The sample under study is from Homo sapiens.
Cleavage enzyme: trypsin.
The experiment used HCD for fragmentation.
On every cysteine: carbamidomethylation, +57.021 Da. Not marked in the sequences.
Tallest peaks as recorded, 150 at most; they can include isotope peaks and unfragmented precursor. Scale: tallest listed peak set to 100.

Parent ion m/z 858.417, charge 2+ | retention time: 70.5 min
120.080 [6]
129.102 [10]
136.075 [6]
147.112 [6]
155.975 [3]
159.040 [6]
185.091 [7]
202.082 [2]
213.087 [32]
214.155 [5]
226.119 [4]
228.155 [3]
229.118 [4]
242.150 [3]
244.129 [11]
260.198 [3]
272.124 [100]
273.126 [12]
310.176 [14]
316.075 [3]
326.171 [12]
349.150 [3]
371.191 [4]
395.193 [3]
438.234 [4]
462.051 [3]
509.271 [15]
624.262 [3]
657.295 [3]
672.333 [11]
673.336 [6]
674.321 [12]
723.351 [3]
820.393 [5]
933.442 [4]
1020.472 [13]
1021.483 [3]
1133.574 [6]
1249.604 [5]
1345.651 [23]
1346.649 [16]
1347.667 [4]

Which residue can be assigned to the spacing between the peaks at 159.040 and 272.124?
A difference of 113.084 is observed; it matches leucine or isoleucine (L/I), residue mass 113.084.

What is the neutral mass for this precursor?
The m/z less the proton mass (1.00728), all multiplied by 2, is 1714.819 Da.

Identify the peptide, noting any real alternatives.
[Carbamyl]-DLVPDLSNFYAQYK (near certain, 99%)

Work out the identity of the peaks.
120.080 is Imm-F, 129.102 is y_1-H2O, 136.075 is Imm-Y, 147.112 is y_1, 159.040 is b_1, 185.091 is internal-PD-CO, 202.082 is internal-SN, 213.087 is internal-PD, 229.118 is internal-DL, 244.129 is a_2, 272.124 is b_2, 273.126 is b_2 isotope, 310.176 is y_2, 326.171 is internal-PDL, 349.150 is internal-SNF, 371.191 is b_3, 438.234 is y_3, 509.271 is y_4, 672.333 is y_5, 673.336 is y_5 isotope, 933.442 is y_7, 1020.472 is y_8, 1021.483 is y_8 isotope, 1133.574 is y_9, 1345.651 is y_11, 1346.649 is y_11 isotope